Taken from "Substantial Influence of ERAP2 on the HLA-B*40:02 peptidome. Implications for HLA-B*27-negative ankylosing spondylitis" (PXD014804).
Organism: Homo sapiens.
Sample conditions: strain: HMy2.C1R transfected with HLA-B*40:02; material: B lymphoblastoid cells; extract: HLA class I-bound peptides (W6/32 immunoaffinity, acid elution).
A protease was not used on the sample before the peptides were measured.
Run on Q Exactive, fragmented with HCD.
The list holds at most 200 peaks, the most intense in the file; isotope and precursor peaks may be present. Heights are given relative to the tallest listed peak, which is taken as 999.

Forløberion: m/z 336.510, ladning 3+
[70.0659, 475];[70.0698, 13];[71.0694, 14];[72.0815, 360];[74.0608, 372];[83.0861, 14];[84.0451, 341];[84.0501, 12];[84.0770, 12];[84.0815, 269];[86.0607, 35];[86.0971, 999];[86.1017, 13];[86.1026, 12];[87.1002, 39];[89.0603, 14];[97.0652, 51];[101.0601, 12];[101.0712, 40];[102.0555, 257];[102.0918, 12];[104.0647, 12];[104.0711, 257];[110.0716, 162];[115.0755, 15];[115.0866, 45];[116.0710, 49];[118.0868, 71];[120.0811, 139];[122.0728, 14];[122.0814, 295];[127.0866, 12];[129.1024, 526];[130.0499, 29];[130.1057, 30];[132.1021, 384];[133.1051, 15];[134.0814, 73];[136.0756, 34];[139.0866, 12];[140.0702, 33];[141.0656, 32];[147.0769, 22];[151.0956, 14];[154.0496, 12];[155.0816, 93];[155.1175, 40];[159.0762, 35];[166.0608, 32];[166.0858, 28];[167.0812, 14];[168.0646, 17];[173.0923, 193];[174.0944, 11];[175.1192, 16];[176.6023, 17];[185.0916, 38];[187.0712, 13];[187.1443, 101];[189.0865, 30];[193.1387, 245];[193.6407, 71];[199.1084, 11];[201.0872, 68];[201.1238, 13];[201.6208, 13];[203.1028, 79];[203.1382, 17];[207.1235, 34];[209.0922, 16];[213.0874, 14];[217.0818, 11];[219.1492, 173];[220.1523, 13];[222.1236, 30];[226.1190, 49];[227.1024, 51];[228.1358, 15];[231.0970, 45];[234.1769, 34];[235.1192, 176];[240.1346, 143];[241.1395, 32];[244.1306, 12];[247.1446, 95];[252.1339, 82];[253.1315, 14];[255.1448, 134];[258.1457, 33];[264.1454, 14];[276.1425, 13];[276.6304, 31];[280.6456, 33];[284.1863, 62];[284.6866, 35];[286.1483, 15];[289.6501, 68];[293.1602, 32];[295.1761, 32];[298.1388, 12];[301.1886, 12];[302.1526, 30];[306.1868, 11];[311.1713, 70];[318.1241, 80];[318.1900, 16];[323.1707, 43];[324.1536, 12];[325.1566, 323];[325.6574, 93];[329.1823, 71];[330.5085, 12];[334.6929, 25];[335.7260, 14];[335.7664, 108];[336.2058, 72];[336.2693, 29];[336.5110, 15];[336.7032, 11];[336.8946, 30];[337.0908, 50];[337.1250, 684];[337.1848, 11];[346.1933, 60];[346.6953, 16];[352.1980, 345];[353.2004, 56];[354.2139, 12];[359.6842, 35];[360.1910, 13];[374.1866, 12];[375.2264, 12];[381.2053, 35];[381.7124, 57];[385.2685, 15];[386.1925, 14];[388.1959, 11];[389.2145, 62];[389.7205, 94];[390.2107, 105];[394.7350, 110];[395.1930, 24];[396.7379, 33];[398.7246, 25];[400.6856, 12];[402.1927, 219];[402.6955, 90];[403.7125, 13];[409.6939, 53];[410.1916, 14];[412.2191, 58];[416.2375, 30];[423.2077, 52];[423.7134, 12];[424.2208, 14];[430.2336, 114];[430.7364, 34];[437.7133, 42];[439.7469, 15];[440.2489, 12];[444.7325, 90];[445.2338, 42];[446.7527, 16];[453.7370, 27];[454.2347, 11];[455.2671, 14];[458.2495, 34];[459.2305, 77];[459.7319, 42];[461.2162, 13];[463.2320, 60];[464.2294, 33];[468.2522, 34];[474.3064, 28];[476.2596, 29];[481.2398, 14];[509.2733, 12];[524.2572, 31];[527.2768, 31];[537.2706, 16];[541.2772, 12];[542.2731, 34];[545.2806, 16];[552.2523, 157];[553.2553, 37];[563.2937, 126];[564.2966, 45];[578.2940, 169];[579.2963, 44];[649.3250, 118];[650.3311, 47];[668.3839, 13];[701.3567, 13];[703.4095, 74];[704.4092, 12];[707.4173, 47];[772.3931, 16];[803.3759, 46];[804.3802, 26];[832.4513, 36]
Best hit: TEKAPEPHV (confidence 0.99)
Modifications: none; Matched intensity: 31%; Bonds covered: 8 of 8; Protein: Rho GDP-dissociation inhibitor 2 (ARHGDIB, P52566)
Peaks accounted for: 70.0659 (Imm-P), 71.0694 (Imm-P+i), 72.0815 (Imm-V), 74.0608 (a1), 84.0451 (Imm-E-18), 84.0815 (Imm-K-17), 102.0555 (Imm-E), 110.0716 (Imm-H), 118.0868 (y1), 176.6023 (y3^2), 203.1028 (a2), 213.0874 (b2-18), 231.0970 (b2), 255.1448 (y2), 264.1454 (b5^2), 280.6456 (y5-18^2), 289.6501 (y5^2), 298.1388 (int. APE), 311.1713 (int. EKA-18), 324.1536 (int. PEP), 329.1823 (int. EKA), 330.5085 (precursor-18^3), 336.5110 (precursor^3), 352.1980 (y3), 353.2004 (y3+i), 389.2145 (y7^2), 395.1930 (int. APEP), 412.2191 (b4-18), 430.2336 (b4), 444.7325 (y8-18^2), 445.2338 (y8-18^2+i), 453.7370 (y8^2), 454.2347 (y8^2+i), 461.2162 (int. PEPH), 463.2320 (y4-18), 481.2398 (y4), 509.2733 (b5-18), 527.2768 (b5), 578.2940 (y5), 579.2963 (y5+i), 649.3250 (y6), 650.3311 (y6+i)